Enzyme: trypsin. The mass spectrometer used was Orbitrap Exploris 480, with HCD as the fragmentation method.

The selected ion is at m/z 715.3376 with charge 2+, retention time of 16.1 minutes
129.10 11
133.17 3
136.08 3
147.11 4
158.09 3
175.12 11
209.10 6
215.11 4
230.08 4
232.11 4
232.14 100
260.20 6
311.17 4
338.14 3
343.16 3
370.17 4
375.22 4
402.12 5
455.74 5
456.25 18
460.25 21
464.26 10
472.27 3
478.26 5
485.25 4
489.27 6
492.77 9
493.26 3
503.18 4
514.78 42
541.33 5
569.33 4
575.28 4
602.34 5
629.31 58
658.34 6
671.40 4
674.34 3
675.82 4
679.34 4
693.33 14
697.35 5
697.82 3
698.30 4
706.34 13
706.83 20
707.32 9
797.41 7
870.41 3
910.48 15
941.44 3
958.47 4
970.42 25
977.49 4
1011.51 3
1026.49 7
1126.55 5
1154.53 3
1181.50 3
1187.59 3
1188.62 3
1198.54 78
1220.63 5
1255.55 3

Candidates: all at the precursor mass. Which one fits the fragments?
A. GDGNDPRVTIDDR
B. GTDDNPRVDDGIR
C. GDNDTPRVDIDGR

Final answer: C, GDNDTPRVDIDGR. Ion matches (b and y): 4 for A, 8 for B and 13 for C.

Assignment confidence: 99%
Fragment matches:
ion	m/z
y1-NH3	158.09
y1	175.12
y2-NH3	215.11
internal DN	230.08
y2	232.14
b4	402.12
y8-NH3++	455.74
y4	460.25
y8++	464.26
b5	503.18
y9++	514.78
y5	575.28
y11++	629.31
y6	674.34
p-H2O++	706.34
p-NH3++	706.83
y8-NH3	910.48
b9	970.42
y10-NH3	1126.55
b11-NH3	1181.50
b11	1198.54
b12	1255.55